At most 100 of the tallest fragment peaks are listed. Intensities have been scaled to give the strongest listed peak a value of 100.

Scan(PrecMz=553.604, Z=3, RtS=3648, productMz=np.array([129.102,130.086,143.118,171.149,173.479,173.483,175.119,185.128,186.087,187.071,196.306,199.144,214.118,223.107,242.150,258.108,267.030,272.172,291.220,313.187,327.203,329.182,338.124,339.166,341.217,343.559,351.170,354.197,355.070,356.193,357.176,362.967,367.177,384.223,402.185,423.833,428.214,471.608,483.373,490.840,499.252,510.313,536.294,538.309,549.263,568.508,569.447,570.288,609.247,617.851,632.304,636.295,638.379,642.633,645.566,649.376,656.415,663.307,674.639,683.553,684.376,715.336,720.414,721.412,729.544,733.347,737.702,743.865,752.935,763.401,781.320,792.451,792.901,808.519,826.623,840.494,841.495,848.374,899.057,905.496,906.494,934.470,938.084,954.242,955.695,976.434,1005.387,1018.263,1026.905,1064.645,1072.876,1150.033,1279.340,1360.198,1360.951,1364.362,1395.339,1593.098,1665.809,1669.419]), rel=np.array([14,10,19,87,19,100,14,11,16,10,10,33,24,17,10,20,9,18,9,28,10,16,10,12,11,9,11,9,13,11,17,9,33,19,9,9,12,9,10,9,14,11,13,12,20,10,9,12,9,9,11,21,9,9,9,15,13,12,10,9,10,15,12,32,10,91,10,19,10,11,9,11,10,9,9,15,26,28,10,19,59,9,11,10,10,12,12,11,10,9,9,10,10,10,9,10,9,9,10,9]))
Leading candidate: ADAVAAALQDPSATSDR
Assignment confidence: 0.99
Elemental formula: C67H111N21O28; Intensity explained: 28%; Backbone bonds with an ion: 12 of 16; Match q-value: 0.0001; Protein: Glucosamine/galactosamine-6-phosphate isomerase domain-containing protein (CHLRE_08g370650v5, A0A2K3DH97); Protein positions: 282-298; Protein's organism: Chlamydomonas reinhardtii; Order not shown by the fragments: A1-D2, A13-D16
Fragment assignments:
175.119,y1
187.071,b2
214.118,int. AAA
242.150,int. AVA
258.108,b3
313.187,int. ALQ
327.203,int. AAAL
329.182,a4
339.166,b4-18
357.176,b4
367.177,y7(2+)
384.223,int. AALQ
428.214,b5
499.252,b6
549.263,y5
570.288,b7
636.295,y6
715.336,y7-18
733.347,y7
848.374,y8
976.434,y9

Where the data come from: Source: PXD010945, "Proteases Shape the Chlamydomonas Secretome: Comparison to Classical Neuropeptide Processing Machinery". The sample was taken from Chlamydomonas reinhardtii. For digestion, trypsin was used. Fragmentation by HCD; spectra measured on Orbitrap Fusion.